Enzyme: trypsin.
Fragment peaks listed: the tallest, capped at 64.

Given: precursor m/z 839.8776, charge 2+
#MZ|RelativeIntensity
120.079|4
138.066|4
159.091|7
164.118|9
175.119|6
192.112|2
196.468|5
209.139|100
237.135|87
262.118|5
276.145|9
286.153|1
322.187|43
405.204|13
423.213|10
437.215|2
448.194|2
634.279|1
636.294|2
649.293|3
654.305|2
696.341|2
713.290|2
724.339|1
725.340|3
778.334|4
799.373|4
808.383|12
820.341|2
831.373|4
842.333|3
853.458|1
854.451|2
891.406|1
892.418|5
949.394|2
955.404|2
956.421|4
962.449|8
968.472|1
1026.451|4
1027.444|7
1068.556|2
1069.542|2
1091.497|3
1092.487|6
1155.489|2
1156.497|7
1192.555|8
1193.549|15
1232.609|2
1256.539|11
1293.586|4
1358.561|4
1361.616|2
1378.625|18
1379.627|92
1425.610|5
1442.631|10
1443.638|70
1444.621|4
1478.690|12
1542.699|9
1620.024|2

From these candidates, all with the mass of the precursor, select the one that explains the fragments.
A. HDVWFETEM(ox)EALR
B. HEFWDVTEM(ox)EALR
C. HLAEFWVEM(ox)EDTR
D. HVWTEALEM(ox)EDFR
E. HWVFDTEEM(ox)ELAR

HVWTEALEM(ox)EDFR, choice D.

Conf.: 0.99
Peak identities: 120.079 = F immonium, 159.091 = W immonium, 175.119 = y1, 209.139 = a2, 237.135 = b2, 286.153 = int VW, 322.187 = y2, 405.204 = b3-H2O, 423.213 = b3, 437.215 = y3, 649.293 = y5-CH4SO, 696.341 = a6, 713.290 = y5, 724.339 = b6, 778.334 = y6-CH4SO, 831.373 = parent-NH3++, 842.333 = y6, 955.404 = y7, 962.449 = y8-CH4SO, 1026.451 = y8, 1091.497 = y9-CH4SO, 1155.489 = y9, 1256.539 = y10, 1378.625 = y11-CH4SO, 1425.610 = y11-NH3, 1442.631 = y11